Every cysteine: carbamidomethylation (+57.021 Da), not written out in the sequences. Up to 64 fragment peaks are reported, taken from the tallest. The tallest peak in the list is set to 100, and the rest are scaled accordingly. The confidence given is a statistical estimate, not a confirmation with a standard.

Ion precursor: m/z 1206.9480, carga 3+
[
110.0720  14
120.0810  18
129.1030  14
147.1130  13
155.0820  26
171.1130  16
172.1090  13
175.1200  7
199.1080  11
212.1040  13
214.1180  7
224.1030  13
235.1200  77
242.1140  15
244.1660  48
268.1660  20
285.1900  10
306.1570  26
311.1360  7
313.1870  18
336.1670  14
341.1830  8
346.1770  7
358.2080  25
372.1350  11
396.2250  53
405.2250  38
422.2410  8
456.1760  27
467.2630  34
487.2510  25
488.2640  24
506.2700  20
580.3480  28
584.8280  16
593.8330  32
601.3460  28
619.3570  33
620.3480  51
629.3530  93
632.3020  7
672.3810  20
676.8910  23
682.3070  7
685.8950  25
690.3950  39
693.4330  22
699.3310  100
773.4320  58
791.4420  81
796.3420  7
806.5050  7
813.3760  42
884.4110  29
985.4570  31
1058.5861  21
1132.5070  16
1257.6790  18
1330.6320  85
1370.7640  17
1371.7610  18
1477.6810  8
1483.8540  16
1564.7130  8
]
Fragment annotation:
y(6): 699.3310
b(13)++: 629.3530
y(12): 1330.6320
b(8): 791.4420
b(2): 235.1200
b(8)-H2O: 773.4320
b(8)++: 396.2250
b(13)-H2O++: 620.3480
y(2): 244.1660
y(7): 813.3760
b(7): 690.3950
b(4): 405.2250
internal PGLQA: 467.2630
b(6): 619.3570
b(12)++: 593.8330
y(9): 985.4570
y(8): 884.4110
internal PGLQAL: 580.3480
b(6)-H2O: 601.3460
internal NPDE: 456.1760
b(3): 306.1570
internal PG: 155.0820
y(4): 487.2510
b(14)++: 685.8950
y(3): 358.2080
b(5)-H2O: 488.2640
b(14)-H2O++: 676.8910
b(11): 1058.5861
b(5): 506.2700
b(7)-H2O: 672.3810
internal PGL: 268.1660
Imm-F: 120.0810
b(13): 1257.6790
b(14) M+1: 1371.7610
internal LQA: 313.1870
b(14): 1370.7640
b(15): 1483.8540
b(12)-H2O++: 584.8280
internal AV: 171.1130
internal PGS: 242.1140
y(1)-H2O: 129.1030
Imm-H: 110.0720
internal PGS-H2O: 224.1030
internal NP: 212.1040
y(1): 147.1130
internal TP: 199.1080
internal CGPG: 372.1350
y(13): 1477.6810
y(14): 1564.7130
y(3)-NH3: 341.1830
internal PTFTAN: 632.3020
y(6)-NH3: 682.3070
internal FPT: 346.1770
y(7)-NH3: 796.3420
Leading candidate: PHAVTIATPGLQALILCGPGSSFPTFTANPDENPK (prob. 0.99)
Chemical formula: C162H252N42O50S
Calculated monoisotopic mass: 3617.8188 Da
Error: +0.9 ppm
Explained intensity: 93%
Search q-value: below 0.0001
Neutral mass: 3617.822 Da

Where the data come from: Sample species: Neurospora crassa. Experimental condition: strain: FGSC 2489; genotype: wild type; medium: Vogel's salts, pre-grown on 2% sucrose; treatment: cellobiose; dose: 0.5%; time: 2 minute. Digestion protease: trypsin. Source instrument: Q Exactive.